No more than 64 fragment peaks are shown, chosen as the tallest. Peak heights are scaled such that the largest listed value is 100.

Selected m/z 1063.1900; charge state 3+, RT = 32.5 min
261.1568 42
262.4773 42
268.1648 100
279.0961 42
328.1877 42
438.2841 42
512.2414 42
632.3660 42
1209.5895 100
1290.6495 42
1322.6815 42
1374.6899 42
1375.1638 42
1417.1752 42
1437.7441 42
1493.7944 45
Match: GPIATADLAVAHDGFTAGAELGYDINDATVNK
Reliability: 60%
Lower-ranked matches: another sequence or form (prob. 40%)
Observed mass: 3186.548 Da
Peak identities:
261.1568 42 y2
262.4773 42 none
268.1648 100 b3
279.0961 42 none
328.1877 42 none
438.2841 42 none
512.2414 42 none
632.3660 42 none
1209.5895 100 y11
1290.6495 42 none
1322.6815 42 y12
1374.6899 42 none
1375.1638 42 none
1417.1752 42 none
1437.7441 42 none
1493.7944 45 none

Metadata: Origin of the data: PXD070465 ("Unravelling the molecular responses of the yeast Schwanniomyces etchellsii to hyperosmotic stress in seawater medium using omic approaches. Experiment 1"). Experimental condition: organism: Schwanniomyces etchellsii; strain: CECT 11406; material: yeast cells. The protease here was trypsin. Acquired on TripleTOF 6600+.